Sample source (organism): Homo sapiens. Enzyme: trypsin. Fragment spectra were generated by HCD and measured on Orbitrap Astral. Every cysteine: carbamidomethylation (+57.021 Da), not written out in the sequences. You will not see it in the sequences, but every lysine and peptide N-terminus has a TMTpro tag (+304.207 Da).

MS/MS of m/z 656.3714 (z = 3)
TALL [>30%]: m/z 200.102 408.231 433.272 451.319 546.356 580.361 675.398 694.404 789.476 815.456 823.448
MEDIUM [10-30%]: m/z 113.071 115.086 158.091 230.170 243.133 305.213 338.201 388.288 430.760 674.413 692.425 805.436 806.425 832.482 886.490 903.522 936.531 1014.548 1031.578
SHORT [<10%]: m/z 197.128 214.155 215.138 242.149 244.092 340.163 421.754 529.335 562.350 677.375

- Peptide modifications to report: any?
  Yes, citrullination on R4.

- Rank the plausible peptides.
  QLER[Deamidated]AQLENEK
ID confidence: high

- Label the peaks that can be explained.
  675.398 → b3
433.272 → b1
451.319 → y1
694.404 → y3
815.456 → b4-NH3
546.356 → b2
823.448 → y4
408.231 → b4-NH3(2+)
580.361 → y2
200.102 → internal AQ
936.531 → y5
1014.548 → b6-NH3
903.522 → b5
886.490 → b5-NH3
305.213 → intact tag
243.133 → internal LE
832.482 → b4
805.436 → y4-H2O
806.425 → y4-NH3
1031.578 → b6
244.092 → internal EN
677.375 → y3-NH3
562.350 → y2-H2O
242.149 → internal QL
214.155 → internal QL-CO
215.138 → internal LE-CO

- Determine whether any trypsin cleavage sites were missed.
  Zero.